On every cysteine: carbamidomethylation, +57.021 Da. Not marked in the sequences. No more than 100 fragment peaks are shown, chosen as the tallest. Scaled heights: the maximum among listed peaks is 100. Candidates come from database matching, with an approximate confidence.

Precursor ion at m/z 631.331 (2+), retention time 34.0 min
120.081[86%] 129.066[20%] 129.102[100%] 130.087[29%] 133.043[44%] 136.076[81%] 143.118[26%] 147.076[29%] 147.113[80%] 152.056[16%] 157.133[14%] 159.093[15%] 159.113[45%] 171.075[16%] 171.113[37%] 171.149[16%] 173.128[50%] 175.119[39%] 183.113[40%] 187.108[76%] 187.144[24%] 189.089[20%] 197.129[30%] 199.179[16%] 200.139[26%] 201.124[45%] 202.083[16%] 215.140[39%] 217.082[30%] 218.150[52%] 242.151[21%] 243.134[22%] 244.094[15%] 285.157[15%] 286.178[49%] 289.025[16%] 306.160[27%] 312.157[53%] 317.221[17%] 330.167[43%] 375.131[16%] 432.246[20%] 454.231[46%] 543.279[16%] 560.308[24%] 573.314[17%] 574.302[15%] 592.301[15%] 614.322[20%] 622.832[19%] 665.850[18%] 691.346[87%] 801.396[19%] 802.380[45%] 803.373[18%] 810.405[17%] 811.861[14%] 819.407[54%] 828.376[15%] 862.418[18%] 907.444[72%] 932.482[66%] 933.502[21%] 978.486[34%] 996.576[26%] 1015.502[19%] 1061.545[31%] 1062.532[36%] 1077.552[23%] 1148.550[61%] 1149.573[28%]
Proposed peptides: unidentified
Neutral mass: 1260.647 Da

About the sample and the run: Conditions of this sample: organism: Turritopsis sp; material: early stolon; treatment: mechanical injury. The protease used was trypsin. The peptide ions were fragmented by HCD; the mass spectrometer was LTQ Orbitrap.